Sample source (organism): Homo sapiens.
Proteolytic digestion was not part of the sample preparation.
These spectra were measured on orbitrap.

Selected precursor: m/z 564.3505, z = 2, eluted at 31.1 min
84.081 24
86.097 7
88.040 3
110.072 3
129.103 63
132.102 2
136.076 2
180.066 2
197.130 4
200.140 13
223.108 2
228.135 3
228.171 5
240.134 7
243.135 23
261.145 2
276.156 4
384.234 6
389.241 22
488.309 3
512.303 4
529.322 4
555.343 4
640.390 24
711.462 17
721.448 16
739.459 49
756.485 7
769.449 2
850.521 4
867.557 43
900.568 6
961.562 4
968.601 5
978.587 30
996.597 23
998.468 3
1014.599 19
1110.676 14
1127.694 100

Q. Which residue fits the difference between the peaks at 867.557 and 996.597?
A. Delta = 129.040; match: glutamate (E) (residue mass 129.043).

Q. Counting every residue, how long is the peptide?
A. It has 9 residues.

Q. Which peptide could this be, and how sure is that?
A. NIRQKVKEL
Confidence: near certain
Alternative assignments: none

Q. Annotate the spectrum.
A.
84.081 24 Imm-K-NH3
86.097 7 Imm-L/I
88.040 3 ?
110.072 3 ?
129.103 63 ?
132.102 2 y1
136.076 2 ?
180.066 2 ?
197.130 4 ?
200.140 13 a2
223.108 2 ?
228.135 3 b2
228.171 5 int. KV
240.134 7 ?
243.135 23 y2-H2O
261.145 2 y2
276.156 4 ?
384.234 6 b3
389.241 22 y3
488.309 3 y4
512.303 4 ?
529.322 4 ?
555.343 4 parent-H2O 2+
640.390 24 b5
711.462 17 a6
721.448 16 b6-H2O
739.459 49 b6
756.485 7 ?
769.449 2 ?
850.521 4 b7-NH3
867.557 43 b7
900.568 6 y7
961.562 4 ?
968.601 5 a8
978.587 30 b8-H2O
996.597 23 b8
998.468 3 ?
1014.599 19 ?
1110.676 14 ?
1127.694 100 parent